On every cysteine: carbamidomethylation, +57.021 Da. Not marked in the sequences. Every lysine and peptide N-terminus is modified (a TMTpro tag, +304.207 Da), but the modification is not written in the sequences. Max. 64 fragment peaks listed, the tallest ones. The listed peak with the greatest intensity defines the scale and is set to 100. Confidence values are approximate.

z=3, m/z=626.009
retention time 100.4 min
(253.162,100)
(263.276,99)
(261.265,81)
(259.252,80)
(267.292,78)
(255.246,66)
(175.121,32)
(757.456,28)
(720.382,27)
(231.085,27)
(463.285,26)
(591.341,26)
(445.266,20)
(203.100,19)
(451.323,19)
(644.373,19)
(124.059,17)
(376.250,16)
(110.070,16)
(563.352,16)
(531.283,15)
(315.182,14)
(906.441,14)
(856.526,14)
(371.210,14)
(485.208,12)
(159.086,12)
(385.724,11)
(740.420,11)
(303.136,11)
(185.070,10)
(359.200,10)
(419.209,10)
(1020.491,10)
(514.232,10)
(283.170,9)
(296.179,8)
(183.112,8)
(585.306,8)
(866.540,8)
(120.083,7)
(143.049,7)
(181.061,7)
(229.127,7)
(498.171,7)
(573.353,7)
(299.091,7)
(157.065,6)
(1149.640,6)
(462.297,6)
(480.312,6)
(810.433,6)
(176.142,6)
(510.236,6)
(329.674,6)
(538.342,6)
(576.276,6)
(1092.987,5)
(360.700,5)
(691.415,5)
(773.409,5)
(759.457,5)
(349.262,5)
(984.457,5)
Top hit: ASQEADNVLILQDR
P(correct): 0.99
Chemical formula: C73[13C]7H135N21[15N]2O28; Explained intensity: 24%; Precursor neutral mass: 1875.005 Da; Order not fixed by the main ion series: A5-D6, L11-D13
Annotated peaks:
- y1, 175.121
- y6, 757.456
- b4, 720.382
- b2, 463.285
- b3, 591.341
- b2-H2O, 445.266
- y5, 644.373
- b1, 376.250
- a3, 563.352
- y4, 531.283
- b6, 906.441
- y7, 856.526
- y6-NH3, 740.420
- b7, 1020.491
- b5-H2O, 773.409

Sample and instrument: Source organism: Cricetulus griseus. Experimental condition: run type: fraction series; strain: CHO-K1 GS; material: cells; extract: tryptic peptides, high pH reversed-phase fraction; fraction: fraction 1. Proteolysis: trypsin. The instrument in this experiment was timsTOF Pro.